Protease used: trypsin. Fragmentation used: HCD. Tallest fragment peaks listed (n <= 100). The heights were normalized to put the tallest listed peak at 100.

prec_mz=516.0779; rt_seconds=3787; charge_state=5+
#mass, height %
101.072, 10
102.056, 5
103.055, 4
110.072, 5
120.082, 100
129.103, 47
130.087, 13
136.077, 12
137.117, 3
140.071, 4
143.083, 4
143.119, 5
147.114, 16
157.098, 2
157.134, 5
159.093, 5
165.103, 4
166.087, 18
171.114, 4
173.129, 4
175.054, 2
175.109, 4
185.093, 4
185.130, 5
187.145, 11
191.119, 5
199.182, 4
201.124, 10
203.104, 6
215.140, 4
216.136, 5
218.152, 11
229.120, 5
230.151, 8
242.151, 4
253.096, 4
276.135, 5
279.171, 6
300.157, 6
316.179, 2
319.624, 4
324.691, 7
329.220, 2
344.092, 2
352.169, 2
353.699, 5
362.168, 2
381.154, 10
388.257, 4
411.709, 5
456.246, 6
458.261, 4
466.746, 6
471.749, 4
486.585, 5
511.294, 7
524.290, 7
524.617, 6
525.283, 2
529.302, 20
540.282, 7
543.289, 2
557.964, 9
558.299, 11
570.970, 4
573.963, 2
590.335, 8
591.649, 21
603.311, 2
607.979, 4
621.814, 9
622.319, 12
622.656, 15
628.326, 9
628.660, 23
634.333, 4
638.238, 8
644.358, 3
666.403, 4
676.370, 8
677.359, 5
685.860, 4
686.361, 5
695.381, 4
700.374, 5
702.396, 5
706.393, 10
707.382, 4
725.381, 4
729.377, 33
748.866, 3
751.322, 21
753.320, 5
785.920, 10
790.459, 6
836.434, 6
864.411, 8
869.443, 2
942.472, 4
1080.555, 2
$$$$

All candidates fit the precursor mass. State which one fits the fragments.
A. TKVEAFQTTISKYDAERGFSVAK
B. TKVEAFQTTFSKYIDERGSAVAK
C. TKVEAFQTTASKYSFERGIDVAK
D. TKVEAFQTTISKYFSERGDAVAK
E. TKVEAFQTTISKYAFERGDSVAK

The peptide is TKVEAFQTTISKYFSERGDAVAK (D). Matching the b and y ions to the spectrum gives 17 for A, 14 for B, 12 for C, 19 for D and 17 for E.

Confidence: very strong, 99%
Annotation: {"101.07": "Q immonium", "102.06": "E immonium", "120.08": "F immonium", "129.10": "y1-18", "130.09": "y1-17", "136.08": "Y immonium", "143.12": "int(AV-28)", "147.11": "y1", "171.11": "int(AV)", "175.11": "int(TT-28)", "185.09": "int(TT-18)", "187.15": "int(TI-28)", "201.12": "y2-17", "203.10": "int(TT)", "215.14": "int(TI)", "216.14": "int(SK)", "218.15": "y2", "229.12": "int(VE)", "230.15": "b2", "242.15": "int(AVA)", "276.14": "int(FQ)", "300.16": "int(VEA)", "329.22": "b3", "388.26": "y4", "458.26": "b4", "466.75": "y9^2+", "486.59": "y13^3+", "511.29": "b5-18", "529.30": "b5", "540.28": "y10^2+", "557.96": "y15^3+", "558.30": "y15^3+ iso1", "591.65": "y16^3+", "621.81": "y11^2+", "622.32": "y11^2+ iso1", "634.33": "y17^3+", "676.37": "b6", "685.86": "y12^2+", "686.36": "y12^2+ iso1", "729.38": "y13^2+", "785.92": "y14^2+", "836.43": "y15^2+"}